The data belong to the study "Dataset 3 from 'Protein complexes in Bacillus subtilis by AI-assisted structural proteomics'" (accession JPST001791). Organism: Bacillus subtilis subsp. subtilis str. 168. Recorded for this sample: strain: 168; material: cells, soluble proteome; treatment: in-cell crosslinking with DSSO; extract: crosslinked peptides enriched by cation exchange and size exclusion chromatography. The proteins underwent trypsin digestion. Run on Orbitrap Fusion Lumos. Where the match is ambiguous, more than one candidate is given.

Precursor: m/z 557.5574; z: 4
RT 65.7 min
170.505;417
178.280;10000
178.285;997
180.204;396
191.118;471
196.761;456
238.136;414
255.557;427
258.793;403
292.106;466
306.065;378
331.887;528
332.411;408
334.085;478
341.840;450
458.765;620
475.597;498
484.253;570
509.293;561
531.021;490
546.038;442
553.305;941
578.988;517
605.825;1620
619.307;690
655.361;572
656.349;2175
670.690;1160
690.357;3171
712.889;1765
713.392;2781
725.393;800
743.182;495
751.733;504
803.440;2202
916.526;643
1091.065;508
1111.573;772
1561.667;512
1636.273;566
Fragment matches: 690.357 = b6, 713.392 = y14 2+ 13C, 803.440 = b7, 656.349 = y13 2+, 712.889 = y14 2+, 605.825 = y12 2+, 670.690 = b19 3+, 553.305 = prec-NH3 4+, 725.393 = y7, 1111.573 = y11, 916.526 = b8, 458.765 = b8 2+, 484.253 = y4, 509.293 = b9 2+, 475.597 = y14 3+
Potential peptides: {"ERGFSLIITVDTGIAAVHEAK": "90%"}
Mods: none; Mass error: -0.2 ppm; Explained intensity: 48%; Cleavages seen: 8 of 20; Protein: Single-stranded-DNA-specific exonuclease RecJ (recJ, O32044); Species: Bacillus subtilis; Neutral mass: 2226.200 Da; Stretches of unproven order: E1-L6, D11-I14, A15-V17, H18-E19, A20-K21